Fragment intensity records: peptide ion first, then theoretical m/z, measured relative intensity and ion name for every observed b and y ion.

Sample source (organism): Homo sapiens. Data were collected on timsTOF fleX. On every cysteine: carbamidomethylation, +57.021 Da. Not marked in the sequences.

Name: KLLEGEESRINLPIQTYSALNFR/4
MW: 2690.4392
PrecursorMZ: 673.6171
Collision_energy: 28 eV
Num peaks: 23
322.187 77 y2
435.727 69 y7++
436.230 83 y3
484.313 17 b4
549.314 53 y4
550.280 93 y9++
620.352 50 y5
635.344 77 b11++
655.349 55 y11++
670.377 48 b6
691.886 100 b12++
707.383 71 y6
740.412 70 b13++
796.954 62 b14++
860.983 61 b15++
870.447 36 y7
903.505 46 y15++
911.507 38 b16++
971.495 40 y8
993.039 37 b17++
1072.073 54 b19++
1099.553 38 y9
1128.615 48 b20++

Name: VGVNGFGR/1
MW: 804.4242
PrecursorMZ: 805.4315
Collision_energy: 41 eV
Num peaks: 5
370.208 94 b4
379.209 88 y3
574.298 72 b6
631.320 68 b7
649.342 100 y6

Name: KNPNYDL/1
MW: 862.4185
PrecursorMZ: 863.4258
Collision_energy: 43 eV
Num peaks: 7
410.192 92 y3
454.241 44 b4
524.235 34 y4
617.304 28 b5
621.288 100 y5
732.331 33 b6
735.331 37 y6

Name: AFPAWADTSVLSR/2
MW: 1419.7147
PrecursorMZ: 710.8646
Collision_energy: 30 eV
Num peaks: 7
387.203 100 b4
573.282 40 b5
644.319 36 b6
662.383 7 y6
848.447 36 y8
1034.526 44 y9
1202.616 29 y11

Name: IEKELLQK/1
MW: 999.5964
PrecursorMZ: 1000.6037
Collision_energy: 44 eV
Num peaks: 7
500.271 50 b4
501.340 35 y4
613.356 91 b5
630.382 53 y5
726.440 72 b6
758.477 100 y6
854.498 37 b7

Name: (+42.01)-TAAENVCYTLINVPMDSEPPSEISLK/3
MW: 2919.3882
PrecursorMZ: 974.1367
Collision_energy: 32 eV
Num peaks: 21
215.103 39 b2
286.140 73 b3
347.229 29 y3
415.182 76 b4
435.750 52 y8++
529.225 49 b5
628.294 26 b6
715.348 100 y13++
764.882 69 y14++
773.440 29 y7
788.324 37 b7
870.493 59 y8
878.445 44 y16++
951.388 29 b8
999.536 30 y9
1086.568 5 y10
1147.058 38 y20++
1201.595 23 y11
1278.604 15 b11
1429.688 24 y13
1491.715 25 b13

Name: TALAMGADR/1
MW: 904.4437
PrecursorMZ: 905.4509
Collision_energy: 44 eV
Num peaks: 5
418.204 64 y4
488.254 48 b5
616.312 96 b7
620.282 100 y6
804.403 54 y8